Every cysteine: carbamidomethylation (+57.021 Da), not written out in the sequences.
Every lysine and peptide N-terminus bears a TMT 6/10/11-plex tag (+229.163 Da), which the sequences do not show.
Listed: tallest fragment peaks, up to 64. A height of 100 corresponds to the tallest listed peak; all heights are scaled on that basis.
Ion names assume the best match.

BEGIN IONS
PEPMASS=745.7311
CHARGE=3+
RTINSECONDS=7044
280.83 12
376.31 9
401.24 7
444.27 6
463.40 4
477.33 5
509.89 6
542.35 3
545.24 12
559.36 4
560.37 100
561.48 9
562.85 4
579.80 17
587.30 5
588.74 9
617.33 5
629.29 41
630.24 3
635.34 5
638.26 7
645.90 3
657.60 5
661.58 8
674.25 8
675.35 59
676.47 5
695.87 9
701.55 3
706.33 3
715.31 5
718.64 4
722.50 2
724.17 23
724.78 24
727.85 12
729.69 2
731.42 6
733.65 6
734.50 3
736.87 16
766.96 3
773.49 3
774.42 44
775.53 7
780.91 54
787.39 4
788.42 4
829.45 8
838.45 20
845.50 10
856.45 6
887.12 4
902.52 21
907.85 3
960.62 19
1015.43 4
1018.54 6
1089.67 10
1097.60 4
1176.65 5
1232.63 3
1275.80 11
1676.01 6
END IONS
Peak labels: y1+ at 376.31, y2+ at 463.40, y3+ at 560.37, y3++ at 280.83, y4+ at 675.35, y5+ at 788.42, y6+ at 845.50, y7+ at 960.62, y12++ at 731.42, b2+ at 444.27, b4+ at 661.58, b5+ at 774.42, b7+ at 1018.54, b8+ at 1089.67, b8++ at 545.24, b9+ at 1176.65, b9++ at 588.74, b10+ at 1275.80, b11++ at 695.87, b12++ at 724.78, b13++ at 780.91, b14+ at 1676.01, b14++ at 838.45, b15++ at 887.12, y3-H2O+ at 542.35, y12-H2O++ at 722.50, b9-H2O++ at 579.80, b10-H2O++ at 629.29, b14-H2O++ at 829.45, y3+ M+1 at 561.48, y4+ M+1 at 676.47, b5+ M+1 at 775.53
Candidate: TLGCLPM[Oxidation]ASVDGLDPSK (99%)
Calculated monoisotopic mass: 2234.1692 Da; Precursor error: +1.0 ppm; Intensity explained: 74%; Protein match: T-complex protein 1 subunit delta (PAPYR_8727, A0ABQ8UA52); Taxon: Paratrimastix pyriformis; Stretches of unproven order: T1-L2, G3-C4, P6-M7

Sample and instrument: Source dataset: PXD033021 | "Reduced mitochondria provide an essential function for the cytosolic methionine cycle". Biological source: Paratrimastix pyriformis. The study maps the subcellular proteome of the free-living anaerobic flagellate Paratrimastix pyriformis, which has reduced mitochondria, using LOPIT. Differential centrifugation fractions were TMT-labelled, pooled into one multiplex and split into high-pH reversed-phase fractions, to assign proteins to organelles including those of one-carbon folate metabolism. Sample details: material: cells; tmt channels: differential centrifugation subcellular fractions (LOPIT). Proteolytic enzyme: trypsin. Fragmentation: CID; instrument: Orbitrap Fusion. Fragment m/z values are accurate only to about 0.5.